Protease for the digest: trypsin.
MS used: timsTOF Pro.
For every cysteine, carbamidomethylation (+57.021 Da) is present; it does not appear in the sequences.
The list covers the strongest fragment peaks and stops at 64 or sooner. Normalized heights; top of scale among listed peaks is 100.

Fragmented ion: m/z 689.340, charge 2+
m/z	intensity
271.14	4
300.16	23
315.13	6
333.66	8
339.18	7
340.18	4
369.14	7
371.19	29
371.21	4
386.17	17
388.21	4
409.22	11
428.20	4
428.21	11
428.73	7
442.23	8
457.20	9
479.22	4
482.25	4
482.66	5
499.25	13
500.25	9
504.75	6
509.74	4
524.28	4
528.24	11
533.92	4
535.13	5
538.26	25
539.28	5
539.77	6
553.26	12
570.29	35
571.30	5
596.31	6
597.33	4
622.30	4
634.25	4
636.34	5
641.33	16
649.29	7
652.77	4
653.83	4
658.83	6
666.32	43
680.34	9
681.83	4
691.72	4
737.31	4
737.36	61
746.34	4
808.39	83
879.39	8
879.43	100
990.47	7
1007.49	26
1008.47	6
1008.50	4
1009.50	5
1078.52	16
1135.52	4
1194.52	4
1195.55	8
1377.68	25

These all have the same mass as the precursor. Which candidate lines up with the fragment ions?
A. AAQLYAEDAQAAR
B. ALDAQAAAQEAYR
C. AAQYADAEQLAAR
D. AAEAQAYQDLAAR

Answer: B

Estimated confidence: confident
Peak annotations:
int(AQA): 271.14
b3: 300.16
int(DAQ): 315.13
b4: 371.19
int(DAQA): 386.17
y3: 409.22
int(LDAQ): 428.21
b5: 499.25
y4: 538.26
y10^2+: 539.77
b6-NH3: 553.26
b6: 570.29
b7: 641.33
y5-NH3: 649.29
y12^2+: 653.83
y5: 666.32
p-H2O^2+: 680.34
y6: 737.36
y7: 808.39
y8: 879.43
y9-NH3: 990.47
y9: 1007.49
y10: 1078.52
p: 1377.68